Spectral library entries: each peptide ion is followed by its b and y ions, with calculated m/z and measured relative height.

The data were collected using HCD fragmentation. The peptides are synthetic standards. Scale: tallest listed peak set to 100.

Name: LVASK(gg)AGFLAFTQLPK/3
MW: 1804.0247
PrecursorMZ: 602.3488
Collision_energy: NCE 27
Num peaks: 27
147.113 10 y1
213.160 70 b2
244.166 33 y2
284.197 11 b3
357.250 11 y3
367.216 4 y6++
444.751 5 b8++
459.276 4 y8++
485.308 10 y4
501.293 8 b9++
586.356 32 y5
684.404 4 b6
717.909 23 y12++
733.424 83 y6
741.425 5 b7
761.425 35 y13++
781.440 4 b14++
796.943 90 y14++
804.461 100 y7
846.478 20 y15++
888.494 24 b8
917.545 28 y8
1001.578 10 b9
1064.614 6 y9
1072.615 7 b10
1121.635 33 y10
1192.672 26 y11

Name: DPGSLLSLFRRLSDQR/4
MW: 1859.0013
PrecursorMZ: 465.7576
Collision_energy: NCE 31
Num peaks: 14
175.119 1 y1
213.087 5 b2
270.108 2 b3
303.178 33 y2
426.574 4 y10+++
464.269 23 y11+++
465.765 5 y7++
481.609 5 b13+++
501.963 12 y12+++
530.974 17 y13+++
549.981 100 y14+++
562.637 1 b15+++
582.332 8 y15+++
721.909 2 b13++

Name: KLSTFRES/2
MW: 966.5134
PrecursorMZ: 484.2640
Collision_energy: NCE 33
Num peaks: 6
242.186 5 b2
391.194 1 y3
538.262 5 y4
639.310 14 y5
726.342 100 y6
839.426 60 y7